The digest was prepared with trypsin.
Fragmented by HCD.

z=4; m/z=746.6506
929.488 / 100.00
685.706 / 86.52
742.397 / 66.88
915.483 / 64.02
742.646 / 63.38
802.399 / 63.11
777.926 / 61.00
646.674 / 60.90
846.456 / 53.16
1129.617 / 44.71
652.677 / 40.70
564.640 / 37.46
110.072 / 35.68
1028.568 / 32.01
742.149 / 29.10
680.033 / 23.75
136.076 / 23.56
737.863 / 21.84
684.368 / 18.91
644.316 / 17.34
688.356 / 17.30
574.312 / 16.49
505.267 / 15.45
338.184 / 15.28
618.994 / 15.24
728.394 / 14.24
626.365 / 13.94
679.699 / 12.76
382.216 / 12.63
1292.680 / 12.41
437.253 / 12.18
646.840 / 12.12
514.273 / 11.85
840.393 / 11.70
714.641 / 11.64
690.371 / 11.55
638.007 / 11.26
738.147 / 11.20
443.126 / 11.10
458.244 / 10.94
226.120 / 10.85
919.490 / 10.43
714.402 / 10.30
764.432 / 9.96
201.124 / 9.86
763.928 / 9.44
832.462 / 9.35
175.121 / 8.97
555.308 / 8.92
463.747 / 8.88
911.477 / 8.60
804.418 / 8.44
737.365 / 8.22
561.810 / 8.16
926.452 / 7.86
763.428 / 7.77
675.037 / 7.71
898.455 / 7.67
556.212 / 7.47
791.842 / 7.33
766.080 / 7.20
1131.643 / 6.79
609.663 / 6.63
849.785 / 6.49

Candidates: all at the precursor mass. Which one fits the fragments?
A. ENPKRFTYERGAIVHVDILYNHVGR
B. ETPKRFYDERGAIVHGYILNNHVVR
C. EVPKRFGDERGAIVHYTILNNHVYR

It's C: EVPKRFGDERGAIVHYTILNNHVYR. Matched b and y fragment ions: 1 for A, 2 for B and 23 for C.

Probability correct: 99%
Marked peaks: immonium H 110.072; immonium Y 136.076; y1 175.121; a2 201.124; y2 338.184; y3 437.253; y7(2+) 458.244; b15(3+) 564.640; y4 574.312; b16(3+) 618.994; y10(2+) 646.840; b17(3+) 652.677; y17(3+) 685.706; y5 688.356; b18(3+) 690.371; b13(2+) 728.394; prec-18(4+) 742.149; prec-17(4+) 742.397; prec-17(4+) M+1 742.646; b20(3+) 766.080; b14(2+) 777.926; y6 802.399; b15(2+) 846.456; b22(3+) 849.785; y7-17 898.455; b8-18 911.477; y7 915.483; b8 929.488; y8 1028.568; y9 1129.617; y10 1292.680